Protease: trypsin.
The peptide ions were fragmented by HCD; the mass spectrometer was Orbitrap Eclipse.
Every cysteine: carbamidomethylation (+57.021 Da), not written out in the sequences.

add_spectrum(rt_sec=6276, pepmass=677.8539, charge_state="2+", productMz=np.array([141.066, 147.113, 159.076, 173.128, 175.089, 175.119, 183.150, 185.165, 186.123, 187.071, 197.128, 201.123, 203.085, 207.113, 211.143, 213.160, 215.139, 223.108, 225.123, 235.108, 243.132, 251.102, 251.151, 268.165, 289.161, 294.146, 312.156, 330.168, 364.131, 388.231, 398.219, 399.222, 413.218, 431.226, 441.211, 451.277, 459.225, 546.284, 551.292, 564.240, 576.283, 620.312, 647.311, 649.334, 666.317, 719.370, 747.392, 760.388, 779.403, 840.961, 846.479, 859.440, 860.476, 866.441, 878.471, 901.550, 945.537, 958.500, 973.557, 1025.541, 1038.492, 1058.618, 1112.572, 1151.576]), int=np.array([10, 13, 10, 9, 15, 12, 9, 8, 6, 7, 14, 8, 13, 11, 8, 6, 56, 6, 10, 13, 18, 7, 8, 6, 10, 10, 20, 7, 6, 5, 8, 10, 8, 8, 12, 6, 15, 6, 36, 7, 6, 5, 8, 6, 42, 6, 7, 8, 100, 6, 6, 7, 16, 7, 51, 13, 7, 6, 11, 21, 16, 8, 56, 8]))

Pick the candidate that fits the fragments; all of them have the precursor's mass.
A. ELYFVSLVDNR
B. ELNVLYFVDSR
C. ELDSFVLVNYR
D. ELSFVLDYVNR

Option: D; peptide: ELSFVLDYVNR. In terms of matched b and y ions, the counts are 4 for A, 4 for B, 4 for C and 11 for D.

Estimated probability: 0.99
Annotated peaks: y1 (175.119); y2 (289.161); y3 (388.231); y4 (551.292); y5 (666.317); y6 (779.403); y7 (878.471); y8 (1025.541); y9 (1112.572); b2 (243.132); b3 (330.168); y7-NH3++ (431.226); b2-H2O (225.123); b3-H2O (312.156); b4-H2O (459.225); a2 (215.139); internal LS-CO (173.128); internal VL-CO (185.165); internal LS (201.123); internal SF-CO (207.113); internal VL (213.160); internal SF (235.108)